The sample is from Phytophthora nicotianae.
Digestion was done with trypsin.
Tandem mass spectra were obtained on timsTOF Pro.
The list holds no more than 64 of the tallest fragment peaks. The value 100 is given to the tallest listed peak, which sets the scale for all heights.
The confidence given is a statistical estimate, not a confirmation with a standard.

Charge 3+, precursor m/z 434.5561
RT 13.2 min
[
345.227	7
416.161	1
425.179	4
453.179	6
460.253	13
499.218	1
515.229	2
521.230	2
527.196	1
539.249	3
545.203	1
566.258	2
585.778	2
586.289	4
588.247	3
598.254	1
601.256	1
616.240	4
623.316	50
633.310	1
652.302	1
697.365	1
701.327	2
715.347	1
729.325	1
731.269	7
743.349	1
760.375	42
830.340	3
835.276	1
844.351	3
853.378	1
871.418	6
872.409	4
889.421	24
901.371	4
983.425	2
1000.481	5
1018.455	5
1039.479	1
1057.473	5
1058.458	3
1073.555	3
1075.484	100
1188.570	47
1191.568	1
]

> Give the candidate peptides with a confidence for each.
IIGQ[Deamidated]EHYDVAR
P(correct): 0.98
Could also be: none in contention

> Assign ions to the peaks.
345.23 -> y3+, 416.16 -> int. HYD, 460.25 -> y4+, 515.23 -> int. HYDV, 545.20 -> int. EHYD, 585.78 -> y10-H2O++, 623.32 -> y5+, 743.35 -> y6-NH3+, 760.38 -> y6+, 871.42 -> y7-H2O+, 889.42 -> y7+, 1018.46 -> y8+, 1039.48 -> b9-NH3+, 1057.47 -> y9-H2O+, 1058.46 -> y9-NH3+, 1075.48 -> y9+, 1188.57 -> y10+

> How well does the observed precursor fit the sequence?
Expected m/z 434.5543; deviation +4.1 ppm.